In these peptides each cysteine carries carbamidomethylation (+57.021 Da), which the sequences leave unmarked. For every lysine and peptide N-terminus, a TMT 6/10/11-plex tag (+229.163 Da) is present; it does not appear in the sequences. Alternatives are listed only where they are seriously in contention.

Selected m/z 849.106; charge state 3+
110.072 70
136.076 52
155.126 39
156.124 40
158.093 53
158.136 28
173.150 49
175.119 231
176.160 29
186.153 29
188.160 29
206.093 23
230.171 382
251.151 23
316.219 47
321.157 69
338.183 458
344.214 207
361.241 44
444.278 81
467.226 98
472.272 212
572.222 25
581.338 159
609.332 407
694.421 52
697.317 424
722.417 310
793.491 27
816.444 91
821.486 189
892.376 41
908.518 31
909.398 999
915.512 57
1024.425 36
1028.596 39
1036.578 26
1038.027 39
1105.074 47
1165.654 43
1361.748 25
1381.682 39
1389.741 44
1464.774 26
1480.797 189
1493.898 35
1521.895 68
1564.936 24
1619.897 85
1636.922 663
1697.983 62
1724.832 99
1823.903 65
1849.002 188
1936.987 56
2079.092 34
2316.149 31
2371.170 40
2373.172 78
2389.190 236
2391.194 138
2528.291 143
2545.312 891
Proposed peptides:
1. NQHLVSQQKDPDTEEYR 99%
Modifications: only the fixed ones | Formula: C103[13C]8H175N29[15N]2O37 | Theoretical neutral mass: 2544.2974 Da | Matched intensity: 81% | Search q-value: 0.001 | From protein: Nucleoprotein TPR (TPR, P12270) | Protein's organism: Homo sapiens | Measured neutral mass: 2544.296 Da | Order not fixed by the main ion series: P11-D12, T13-E14
Ion assignments: y1 at 175.119 | y2 at 338.183 | y3 at 467.226 | y5 at 697.317 | y7 at 909.398 | y8 at 1024.425 | y9 at 1381.682 | y12 at 1724.832 | y13 at 1823.903 | y14 at 1936.987 | b1 at 344.214 | b2 at 472.272 | b3 at 609.332 | b4 at 722.417 | b5 at 821.486 | b6 at 908.518 | b7 at 1036.578 | b9 at 1521.895 | b10 at 1636.922 | b12 at 1849.002 | b14 at 2079.092 | y1-NH3 at 158.093 | y2-NH3 at 321.157 | y7-NH3 at 892.376 | b10-NH3 at 1619.897 | a1 at 316.219 | a2 at 444.278 | a3 at 581.338 | a4 at 694.421 | a5 at 793.491 | a9 at 1493.898 | p at 2545.312 | internal HL at 251.151 | internal PDTEE at 572.222 | imm(H) at 110.072 | imm(Y) at 136.076 | cleaved tag at 230.171

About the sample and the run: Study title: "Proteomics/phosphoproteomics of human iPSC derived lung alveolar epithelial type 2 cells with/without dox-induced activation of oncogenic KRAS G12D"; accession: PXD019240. Sampled organism(s): Homo sapiens. The sample: strain: iPSC line with NKX2-1 GFP and SFTPC tdTomato reporters; material: iPSC-derived alveolar epithelial type 2 cells; genotype: doxycycline-inducible KRAS G12D in AAVS1; extract: whole proteome; tmt mix: doxycycline vs vehicle. Enzyme used for proteolysis: trypsin. The mass spectrometer used for acquisition was Q Exactive HF-X. Multiply charged fragments may be listed at their singly charged m/z, since the data were charge-deconvoluted.